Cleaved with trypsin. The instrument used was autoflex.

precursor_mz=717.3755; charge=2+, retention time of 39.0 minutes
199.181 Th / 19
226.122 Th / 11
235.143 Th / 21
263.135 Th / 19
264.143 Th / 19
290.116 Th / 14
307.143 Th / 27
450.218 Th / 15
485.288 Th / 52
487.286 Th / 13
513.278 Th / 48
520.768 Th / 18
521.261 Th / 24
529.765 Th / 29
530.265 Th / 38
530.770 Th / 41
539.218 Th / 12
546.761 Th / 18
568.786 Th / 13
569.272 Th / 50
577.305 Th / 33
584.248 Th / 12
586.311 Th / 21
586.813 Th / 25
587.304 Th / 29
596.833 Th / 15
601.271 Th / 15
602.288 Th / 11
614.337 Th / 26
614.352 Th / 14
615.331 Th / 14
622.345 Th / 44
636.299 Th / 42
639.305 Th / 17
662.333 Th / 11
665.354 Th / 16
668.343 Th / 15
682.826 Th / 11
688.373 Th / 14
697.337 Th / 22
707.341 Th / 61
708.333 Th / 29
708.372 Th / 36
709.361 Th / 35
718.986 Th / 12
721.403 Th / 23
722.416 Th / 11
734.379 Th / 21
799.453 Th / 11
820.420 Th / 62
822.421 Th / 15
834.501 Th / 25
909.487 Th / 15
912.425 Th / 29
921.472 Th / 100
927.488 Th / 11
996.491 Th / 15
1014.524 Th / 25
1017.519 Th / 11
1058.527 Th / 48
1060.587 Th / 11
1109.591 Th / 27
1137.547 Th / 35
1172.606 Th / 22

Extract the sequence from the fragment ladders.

Precursor m/z 717.3755 at 2+ works out to 1432.736 Da neutral mass.

y series, reading in from the C-terminus, initial value water plus a proton (19.018):
y2 307.143: +288.125 = a mass that would fit C(+57.02) + K
y? 636.299: +329.156 = residues left unassigned
y? 707.341: +71.042 = A
y? 820.420: +113.079 = L/I
y? 921.472: +101.052 = T
y? 1058.527: +137.055 = H
Beyond the last y ion, up to the whole peptide (MH+): 375.22 = residues left unassigned

We read the b series from the N-terminus, starting from a proton (1.007):
b2 263.135: +262.128 = a mass that would fit V + Y
b4 513.278: +250.143 = a mass that would fit H + L/I
b5 614.337: +101.059 = T
b? 927.488: +313.151 = residues left unassigned
b? 1014.524: +87.036 = S
The gap from the last b ion to the whole peptide (MH+, less water) is 401.21, which corresponds to residues left unassigned

b 263.135 plus y 1058.527 differs from the neutral mass plus two protons by 113.09 = L/I
b 927.488 plus y 636.299 differs from the neutral mass plus two protons by 129.04 = E
b 1014.524 plus y 307.143 differs from the neutral mass plus two protons by 113.08 = L/I

Reading, N- to C-terminus: [262.128]LHTLAESL[288.125] (unresolved stretches are given as masses). Any L could be I.

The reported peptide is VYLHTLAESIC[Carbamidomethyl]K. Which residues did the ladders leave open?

262.128 Da is VY, whose residues add up to 262.132.
288.125 Da is C[Carbamidomethyl]K, whose residues add up to 288.126.
Peptide mass: 1432.738 Da (calculated).

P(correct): 99%
Assigned peaks: 921.472 = y8, 820.420 = y7, 707.341 = y6, 485.288 = a4, 513.278 = b4, 1058.527 = y9, 636.299 = y5, 708.372 = prec-H2O²⁺, 577.305 = y10-H2O²⁺, 529.765 = y9²⁺, 307.143 = y2, 1109.591 = b10-H2O, 614.337 = b5, 586.813 = y10²⁺ iso1, 1014.524 = b9, 521.261 = y9-NH3²⁺, 235.143 = a2, 586.311 = y10²⁺, 263.135 = b2, 520.768 = y9-H2O²⁺, 909.487 = b8-H2O, 290.116 = y2-NH3, 927.488 = b8